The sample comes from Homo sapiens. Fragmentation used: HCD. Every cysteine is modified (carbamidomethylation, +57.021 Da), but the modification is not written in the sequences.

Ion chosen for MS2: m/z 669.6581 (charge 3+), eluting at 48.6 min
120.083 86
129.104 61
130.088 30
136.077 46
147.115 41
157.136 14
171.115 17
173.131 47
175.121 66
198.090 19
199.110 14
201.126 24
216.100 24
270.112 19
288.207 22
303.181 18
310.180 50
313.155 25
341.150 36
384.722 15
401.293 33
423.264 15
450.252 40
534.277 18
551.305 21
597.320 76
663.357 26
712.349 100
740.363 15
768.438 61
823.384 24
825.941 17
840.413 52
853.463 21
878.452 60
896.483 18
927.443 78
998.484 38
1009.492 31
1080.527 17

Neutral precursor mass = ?
M = (m/z − 1.00728) × 3 = 2005.952 Da.

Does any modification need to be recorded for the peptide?
Negative.

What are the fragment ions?
120.083 Imm-F, 171.115 int(PT-CO), 175.121 y1, 198.090 int(SQ-H2O), 199.110 int(PT), 216.100 int(SQ), 303.181 y2, 450.252 y3, 534.277 b4-NH3, 551.305 b4, 597.320 y4, 712.349 y5, 823.384 y6-NH3, 840.413 y6, 878.452 b7, 927.443 y7, 998.484 y8, 1009.492 b8, 1080.527 b9

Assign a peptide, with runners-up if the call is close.
KFFQPTEMASQDFFQR
Assignment confidence: near certain, 99%

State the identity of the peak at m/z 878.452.
For m/z 878.452, the assignment is b7: the first 7 residues (KFFQPTE), charge 1+.

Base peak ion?
It is y5 at m/z 712.349: the last 5 residues (DFFQR), charge 1+.

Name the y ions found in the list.
y1, y2, y3, y4, y5, y6, y7 and y8.

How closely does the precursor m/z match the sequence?
theoretical_mz=669.6525; error=+8.4 ppm.